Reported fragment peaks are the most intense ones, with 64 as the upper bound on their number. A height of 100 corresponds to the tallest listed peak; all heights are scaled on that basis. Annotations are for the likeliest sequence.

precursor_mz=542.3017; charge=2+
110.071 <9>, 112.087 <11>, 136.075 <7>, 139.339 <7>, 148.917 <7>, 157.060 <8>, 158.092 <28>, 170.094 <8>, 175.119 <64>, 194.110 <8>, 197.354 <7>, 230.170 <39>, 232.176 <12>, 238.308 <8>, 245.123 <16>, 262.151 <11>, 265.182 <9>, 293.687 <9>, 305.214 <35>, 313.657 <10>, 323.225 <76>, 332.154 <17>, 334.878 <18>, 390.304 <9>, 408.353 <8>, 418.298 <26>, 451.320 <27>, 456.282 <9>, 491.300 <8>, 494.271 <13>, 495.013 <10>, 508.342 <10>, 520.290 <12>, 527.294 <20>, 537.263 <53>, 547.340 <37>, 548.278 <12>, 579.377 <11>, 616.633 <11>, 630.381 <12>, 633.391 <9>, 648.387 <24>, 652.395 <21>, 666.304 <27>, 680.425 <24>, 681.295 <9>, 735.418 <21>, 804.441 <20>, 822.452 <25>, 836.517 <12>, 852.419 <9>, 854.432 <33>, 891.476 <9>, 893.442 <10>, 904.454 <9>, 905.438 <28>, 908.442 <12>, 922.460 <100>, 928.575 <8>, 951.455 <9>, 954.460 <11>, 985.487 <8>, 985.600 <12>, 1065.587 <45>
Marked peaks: y1 +R at 175.119; y2 +S at 262.151; y5 +TSS at 537.263; y6 +E at 666.304; b1 +(+304.21)-I at 418.298; b2 +E at 547.340; b3 +T at 648.387; b4 +S at 735.418; b5 +S at 822.452; y1-NH3 at 158.092; y2-NH3 at 245.123; y3-NH3 at 332.154; b3-H2O at 630.381; b5-H2O at 804.441; b6-H2O at 891.476; a1 at 390.304; imm. R-NH3 at 112.087; intact tag at 305.214
Best match: (+304.21)-IETSSSR (confidence 98%)
Monoisotopic mass: 1082.5892 Da; Mass error: -0.4 ppm; Backbone bonds with an ion: 6 of 6; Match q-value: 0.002; From protein: Basement membrane-specific heparan sulfate proteoglycan core protein (Hspg2, Q05793); Precursor neutral mass: 1082.589 Da

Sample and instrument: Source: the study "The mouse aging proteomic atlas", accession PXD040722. The sample material stems from Mus musculus. Sample conditions: strain: C57BL/6J; genotype: wild type; mixed in run: ages 6, 15, 24 and 30 months. Proteins were subjected to digestion with trypsin. Mass spectrometer: Orbitrap Fusion Lumos.